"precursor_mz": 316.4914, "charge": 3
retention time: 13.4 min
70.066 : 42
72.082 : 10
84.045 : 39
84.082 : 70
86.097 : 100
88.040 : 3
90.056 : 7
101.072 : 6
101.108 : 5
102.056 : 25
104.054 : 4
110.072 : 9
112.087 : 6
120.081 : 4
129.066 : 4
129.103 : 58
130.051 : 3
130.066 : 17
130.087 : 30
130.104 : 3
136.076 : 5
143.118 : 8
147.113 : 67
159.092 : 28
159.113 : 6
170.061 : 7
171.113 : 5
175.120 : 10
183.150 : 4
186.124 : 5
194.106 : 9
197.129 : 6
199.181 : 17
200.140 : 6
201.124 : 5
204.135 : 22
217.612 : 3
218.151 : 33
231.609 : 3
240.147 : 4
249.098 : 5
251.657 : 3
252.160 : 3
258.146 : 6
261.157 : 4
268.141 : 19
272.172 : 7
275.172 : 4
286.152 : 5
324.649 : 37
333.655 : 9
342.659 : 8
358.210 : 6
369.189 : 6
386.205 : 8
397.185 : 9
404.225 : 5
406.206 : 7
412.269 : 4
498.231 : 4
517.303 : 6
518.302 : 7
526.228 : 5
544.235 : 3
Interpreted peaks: y1 +K 147.113, y2 +A 218.151, y3 +W 404.225, b2 +ER 286.152, b4 +EE 544.235, y1-H2O 129.103, y1-NH3 130.087, y2-H2O 200.140, y2-NH3 201.124, y3-NH3++ 194.106, b2-H2O 268.141, b3-H2O 397.185, b4-H2O 526.228, a1 102.056, immonium E-H2O 84.045, immonium K-NH3 84.082, immonium K 101.108, immonium R-NH3 112.087, immonium W 159.092
Possible sequences:
* EREEWAK, probability 95%
Precursor mass error: +1.6 ppm | Matched intensity: 49% | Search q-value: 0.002 | From protein: Cytochrome b-c1 complex subunit 7 (UQCRB, P14927) | Location: 104-110 | Observed mass: 946.452 Da | Stretches of unproven order: E1-R2

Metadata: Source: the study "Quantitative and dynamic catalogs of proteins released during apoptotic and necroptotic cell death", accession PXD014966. Sample: Homo sapiens. Sample conditions: treatment: vehicle (DMSO); time: 7 h; method: label-free. For digestion, trypsin was used. Fragmented using HCD.